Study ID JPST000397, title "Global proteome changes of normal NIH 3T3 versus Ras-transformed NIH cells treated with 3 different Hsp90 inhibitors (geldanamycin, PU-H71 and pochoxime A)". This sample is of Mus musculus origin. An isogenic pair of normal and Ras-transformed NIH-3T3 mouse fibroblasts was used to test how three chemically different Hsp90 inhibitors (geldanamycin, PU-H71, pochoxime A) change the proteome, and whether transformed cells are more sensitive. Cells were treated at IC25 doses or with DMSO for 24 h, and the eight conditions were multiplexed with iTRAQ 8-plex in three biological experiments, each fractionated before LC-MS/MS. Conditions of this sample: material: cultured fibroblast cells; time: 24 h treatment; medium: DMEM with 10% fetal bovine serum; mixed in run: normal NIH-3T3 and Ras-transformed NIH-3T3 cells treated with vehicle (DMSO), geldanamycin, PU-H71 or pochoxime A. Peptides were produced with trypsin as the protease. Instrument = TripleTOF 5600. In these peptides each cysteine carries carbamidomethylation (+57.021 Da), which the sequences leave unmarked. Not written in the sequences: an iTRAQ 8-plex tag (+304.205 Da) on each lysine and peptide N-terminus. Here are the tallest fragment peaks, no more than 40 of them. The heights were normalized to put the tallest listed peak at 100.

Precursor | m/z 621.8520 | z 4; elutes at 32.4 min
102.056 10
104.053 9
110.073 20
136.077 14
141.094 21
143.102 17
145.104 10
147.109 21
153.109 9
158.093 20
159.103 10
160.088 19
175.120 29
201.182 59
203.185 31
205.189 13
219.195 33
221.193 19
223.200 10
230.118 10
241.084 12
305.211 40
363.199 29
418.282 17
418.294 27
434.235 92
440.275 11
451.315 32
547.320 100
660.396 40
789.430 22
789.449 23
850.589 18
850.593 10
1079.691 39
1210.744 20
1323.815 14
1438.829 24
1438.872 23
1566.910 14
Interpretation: LKTQMLDQEELLASTR
Reliability: high
Modified residues: only the fixed ones | Precursor error: -3.6 ppm | Intensity explained: 54% | Bond coverage: 13 of 15 | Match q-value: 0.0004 | Protein match: Kinesin-1 heavy chain (Kif5b, Q61768) | Location: 449-464 | Observed mass: 2483.379 Da
Fragment assignments: 547.320 (y5) | 434.235 (y4) | 660.396 (y6) | 305.211 (cleaved tag) | 1079.691 (b4) | 363.199 (y3) | 175.120 (y1) | 418.294 (b1) | 789.449 (y7) | 1438.872 (b7) | 1210.744 (b5) | 158.093 (y1-NH3) | 1566.910 (b8) | 1323.815 (b6) | 850.593 (b2) | 102.056 (immonium E) | 104.053 (immonium M)